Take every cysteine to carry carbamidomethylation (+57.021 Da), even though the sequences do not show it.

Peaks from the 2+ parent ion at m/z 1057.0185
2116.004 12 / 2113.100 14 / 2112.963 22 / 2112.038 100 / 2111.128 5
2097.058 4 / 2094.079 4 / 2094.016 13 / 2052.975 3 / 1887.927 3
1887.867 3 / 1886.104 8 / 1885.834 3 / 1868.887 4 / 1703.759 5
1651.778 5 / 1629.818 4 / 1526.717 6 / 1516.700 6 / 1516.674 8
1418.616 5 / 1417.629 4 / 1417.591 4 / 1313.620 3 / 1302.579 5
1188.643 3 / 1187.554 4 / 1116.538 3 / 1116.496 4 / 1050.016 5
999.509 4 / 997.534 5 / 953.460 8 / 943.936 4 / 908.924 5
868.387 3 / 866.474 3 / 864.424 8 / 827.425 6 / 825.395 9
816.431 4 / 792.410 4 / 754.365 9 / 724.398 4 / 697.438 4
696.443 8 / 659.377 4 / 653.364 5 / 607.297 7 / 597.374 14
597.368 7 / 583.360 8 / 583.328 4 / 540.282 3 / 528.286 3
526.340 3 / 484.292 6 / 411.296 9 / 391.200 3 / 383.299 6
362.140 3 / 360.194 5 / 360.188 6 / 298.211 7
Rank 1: ILALWVDDAYQAFEETTK (90%)
Modified residues: none; Calculated monoisotopic mass: 2112.0415 Da; Error: -9.0 ppm; Share of listed intensity explained: 26%; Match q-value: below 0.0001; From protein: 4-hydroxyphenylpyruvate dioxygenase (hppD, A0A3M7THX7); Residues: 97-114; Observed mass: 2112.022 Da
Explained peaks:
2116.004 12 ? / 2113.100 14 ? / 2112.963 22 ? / 2112.038 100 ? / 2111.128 5 ?
2097.058 4 ? / 2094.079 4 ? / 2094.016 13 ? / 2052.975 3 ? / 1887.927 3 ?
1887.867 3 ? / 1886.104 8 ? / 1885.834 3 ? / 1868.887 4 y16-18 / 1703.759 5 ?
1651.778 5 ? / 1629.818 4 ? / 1526.717 6 ? / 1516.700 6 ? / 1516.674 8 y13
1418.616 5 ? / 1417.629 4 y12 / 1417.591 4 ? / 1313.620 3 ? / 1302.579 5 y11
1188.643 3 ? / 1187.554 4 y10 / 1116.538 3 y9 / 1116.496 4 ? / 1050.016 5 ?
999.509 4 ? / 997.534 5 b9 / 953.460 8 y8 / 943.936 4 y16^2+ / 908.924 5 ?
868.387 3 ? / 866.474 3 ? / 864.424 8 ? / 827.425 6 ? / 825.395 9 y7
816.431 4 ? / 792.410 4 ? / 754.365 9 y6 / 724.398 4 ? / 697.438 4 ?
696.443 8 b6 / 659.377 4 ? / 653.364 5 ? / 607.297 7 y5 / 597.374 14 b5
597.368 7 ? / 583.360 8 ? / 583.328 4 ? / 540.282 3 ? / 528.286 3 ?
526.340 3 ? / 484.292 6 internal-LALW / 411.296 9 b4 / 391.200 3 ? / 383.299 6 a4
362.140 3 ? / 360.194 5 ? / 360.188 6 ? / 298.211 7 b3

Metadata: Origin (species): Chryseobacterium nematophagum. Recorded for this sample: material: culture supernatant (secreted proteins); time: overnight culture; extract: TCA precipitation. The protease used was trypsin. Instrument: timsTOF HT.